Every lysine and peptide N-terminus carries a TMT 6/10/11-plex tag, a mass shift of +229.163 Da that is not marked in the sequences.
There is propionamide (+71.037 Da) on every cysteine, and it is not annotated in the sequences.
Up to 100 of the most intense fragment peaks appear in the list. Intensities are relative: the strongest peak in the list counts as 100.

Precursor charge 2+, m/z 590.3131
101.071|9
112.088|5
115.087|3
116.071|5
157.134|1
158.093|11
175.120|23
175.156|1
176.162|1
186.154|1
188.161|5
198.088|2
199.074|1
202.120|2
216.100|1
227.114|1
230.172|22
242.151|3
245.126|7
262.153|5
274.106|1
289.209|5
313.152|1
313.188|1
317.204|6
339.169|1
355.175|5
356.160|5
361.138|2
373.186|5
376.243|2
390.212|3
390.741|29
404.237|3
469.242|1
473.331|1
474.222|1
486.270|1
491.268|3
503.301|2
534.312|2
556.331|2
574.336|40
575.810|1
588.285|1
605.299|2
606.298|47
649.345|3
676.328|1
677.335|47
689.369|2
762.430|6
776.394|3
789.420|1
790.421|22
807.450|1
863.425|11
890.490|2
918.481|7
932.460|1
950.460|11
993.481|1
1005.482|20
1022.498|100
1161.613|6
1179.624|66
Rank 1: SSSDALQSR
Reliability: high, 99%
Mods: only the fixed ones; Monoisotopic mass: 1178.6094 Da; Mass error: +1.9 ppm; Cleavages seen: 8 of 8; Precursor neutral mass: 1178.612 Da; Order not fixed by the main ion series: none
Fragment matches: y1+ +R at 175.120, y2+ +S at 262.153, y3+ +Q at 390.212, y4+ +L at 503.301, y5+ +A at 574.336, y6+ +D at 689.369, y7+ +S at 776.394, y8+ +S at 863.425, b1+ +S at 317.204, b2+ +S at 404.237, b3+ +S at 491.268, b4+ +D at 606.298, b5+ +A at 677.335, b6+ +L at 790.421, b7+ +Q at 918.481, y1-NH3+ at 158.093, y2-NH3+ at 245.126, y3-NH3+ at 373.186, y4-NH3+ at 486.270, b4-H2O+ at 588.285, a1+ at 289.209, a2+ at 376.243, a6+ at 762.430, a7+ at 890.490, precursor+ at 1179.624, int QS-H2O at 198.088, int QS at 216.100, int LQ at 242.151, int SDA at 274.106, int ALQ at 313.188, int SSDA at 361.138, immonium Q at 101.071, immonium R-NH3 at 112.088, cleaved tag at 230.172

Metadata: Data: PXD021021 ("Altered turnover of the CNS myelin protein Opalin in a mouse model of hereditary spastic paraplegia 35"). The sample was prepared from Mus musculus. Proteins were subjected to digestion with trypsin. Acquisition instrument: LTQ Orbitrap Velos. Fragment m/z values are singly charged equivalents where a charge could be assigned, and as recorded otherwise.